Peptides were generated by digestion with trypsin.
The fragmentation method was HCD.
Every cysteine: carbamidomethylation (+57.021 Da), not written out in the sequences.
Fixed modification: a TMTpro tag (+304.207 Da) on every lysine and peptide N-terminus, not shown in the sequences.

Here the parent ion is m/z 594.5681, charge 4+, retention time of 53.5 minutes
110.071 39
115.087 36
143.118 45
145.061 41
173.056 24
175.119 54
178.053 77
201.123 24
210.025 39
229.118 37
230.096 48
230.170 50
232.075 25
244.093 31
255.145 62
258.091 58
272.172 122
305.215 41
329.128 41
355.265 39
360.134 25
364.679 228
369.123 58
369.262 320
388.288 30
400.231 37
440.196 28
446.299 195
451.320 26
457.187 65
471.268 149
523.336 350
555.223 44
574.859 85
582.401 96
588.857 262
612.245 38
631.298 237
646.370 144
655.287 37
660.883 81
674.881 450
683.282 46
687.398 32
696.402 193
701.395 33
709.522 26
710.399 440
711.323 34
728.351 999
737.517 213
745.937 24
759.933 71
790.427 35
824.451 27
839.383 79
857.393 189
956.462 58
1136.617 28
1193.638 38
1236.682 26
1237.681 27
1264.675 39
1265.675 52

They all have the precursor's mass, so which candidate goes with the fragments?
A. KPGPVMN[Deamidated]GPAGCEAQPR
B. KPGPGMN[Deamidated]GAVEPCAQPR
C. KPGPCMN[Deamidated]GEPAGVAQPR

(B)

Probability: 99%
Assigned peaks: 175.119: y1; 272.172: y2; 400.231: y3; 471.268: y4; 631.298: y5; 728.351: y6; 364.679: y6++; 857.393: y7; 956.462: y8; 737.517: b1; 369.262: b1++; 446.299: b3++; 523.336: b5++; 588.857: b6++; 646.370: b7++; 674.881: b8++; 710.399: b9++; 759.933: b10++; 824.451: b11++; 255.145: y2-NH3; 711.323: y6-NH3; 839.383: y7-H2O; 701.395: b9-H2O++; 709.522: a1; 145.061: internal N[Deamidated]G-CO; 173.056: internal N[Deamidated]G; 201.123: internal VE-CO; 229.118: internal VE; 230.096: internal PC-CO; 232.075: internal CA; 244.093: internal N[Deamidated]GA; 258.091: internal PC; 329.128: internal PCA; 360.134: internal CAQ; 440.196: internal PGPGM; 457.187: internal PCAQ; 555.223: internal PGPGMN[Deamidated]; 305.215: whole tag